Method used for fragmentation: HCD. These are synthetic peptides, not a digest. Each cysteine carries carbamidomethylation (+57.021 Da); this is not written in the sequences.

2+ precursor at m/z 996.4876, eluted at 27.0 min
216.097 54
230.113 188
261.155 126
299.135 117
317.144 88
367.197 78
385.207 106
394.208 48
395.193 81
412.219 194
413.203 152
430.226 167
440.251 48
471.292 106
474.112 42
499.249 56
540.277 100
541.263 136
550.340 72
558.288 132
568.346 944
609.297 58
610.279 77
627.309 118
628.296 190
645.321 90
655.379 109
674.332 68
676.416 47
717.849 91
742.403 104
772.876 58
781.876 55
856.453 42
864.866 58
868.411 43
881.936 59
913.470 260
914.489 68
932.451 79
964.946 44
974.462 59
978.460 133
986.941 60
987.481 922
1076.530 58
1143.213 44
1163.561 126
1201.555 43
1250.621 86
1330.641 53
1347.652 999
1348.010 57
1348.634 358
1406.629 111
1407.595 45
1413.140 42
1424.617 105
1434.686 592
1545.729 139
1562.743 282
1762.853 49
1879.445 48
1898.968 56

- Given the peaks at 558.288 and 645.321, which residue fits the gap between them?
  The gap is 87.033, which matches serine (S), residue mass 87.032.

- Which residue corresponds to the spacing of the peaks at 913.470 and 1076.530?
  Measured gap 163.060 versus residue mass 163.063: a match to tyrosine (Y).

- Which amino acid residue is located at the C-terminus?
  The residue is lysine (K).

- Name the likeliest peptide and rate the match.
    QTSIQSPSSYGNSSPPLNK - 0.99

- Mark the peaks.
  261.155 y2 +NK
471.292 y4 +PL
568.346 y5 +P
655.379 y6 +S
742.403 y7 +S
856.453 y8 +N
913.470 y9 +G
1076.530 y10 +Y
1163.561 y11 +S
1250.621 y12 +S
1347.652 y13 +P
674.332 y13++
1434.686 y14 +S
717.849 y14++
1562.743 y15 +Q
781.876 y15++
1762.853 y17 +SI
881.936 y17++
932.451 y18++ +T
230.113 b2 +QT
317.144 b3 +S
430.226 b4 +I
558.288 b5 +Q
645.321 b6 +S
1424.617 b14
1330.641 y13-NH3
1545.729 y15-NH3
772.876 y15-H2O++
299.135 b3-H2O
412.219 b4-H2O
413.203 b4-NH3
540.277 b5-H2O
541.263 b5-NH3
627.309 b6-H2O
628.296 b6-NH3
1406.629 b14-H2O
1407.595 b14-NH3
987.481 p-H2O++
216.097 QS internal

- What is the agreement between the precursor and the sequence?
  The error is +0.5 ppm, given a calculated m/z of 996.4871.

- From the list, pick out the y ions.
  y2, y4, y5, y6, y7, y8, y9, y10, y11, y12, y13, y14, y15, y17 and y18.